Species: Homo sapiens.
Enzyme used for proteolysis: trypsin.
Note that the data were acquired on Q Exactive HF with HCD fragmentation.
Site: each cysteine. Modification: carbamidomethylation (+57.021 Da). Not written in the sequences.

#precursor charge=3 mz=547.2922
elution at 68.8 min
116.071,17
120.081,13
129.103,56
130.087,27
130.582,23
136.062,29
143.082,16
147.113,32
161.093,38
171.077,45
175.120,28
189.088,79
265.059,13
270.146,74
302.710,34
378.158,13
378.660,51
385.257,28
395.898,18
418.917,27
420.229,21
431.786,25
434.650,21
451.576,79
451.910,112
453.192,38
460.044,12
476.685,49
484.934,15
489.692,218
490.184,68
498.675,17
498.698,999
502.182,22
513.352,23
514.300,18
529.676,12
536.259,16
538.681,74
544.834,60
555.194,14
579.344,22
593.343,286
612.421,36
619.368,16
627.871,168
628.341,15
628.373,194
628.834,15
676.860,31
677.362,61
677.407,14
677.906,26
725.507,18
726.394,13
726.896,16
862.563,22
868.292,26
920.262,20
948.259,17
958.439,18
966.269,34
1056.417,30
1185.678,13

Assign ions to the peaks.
{"161.093": "a2", "171.077": "b2-H2O", "175.120": "y1", "189.088": "b2", "270.146": "b3-H2O", "385.257": "y3", "431.786": "y7++", "451.576": "y11+++", "451.910": "y11+++ isotope", "513.352": "y4", "544.834": "y9++", "579.344": "y10-H3PO4++", "612.421": "y5", "627.871": "y11-H3PO4++", "628.373": "y11-H3PO4++ isotope", "676.860": "y11++", "677.407": "y12-H3PO4++", "725.507": "y6", "726.394": "y12++", "726.896": "y12++ isotope", "862.563": "y7"}

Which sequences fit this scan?
TSVPS(+79.97)PEHLVKPLR
Reliability: 0.99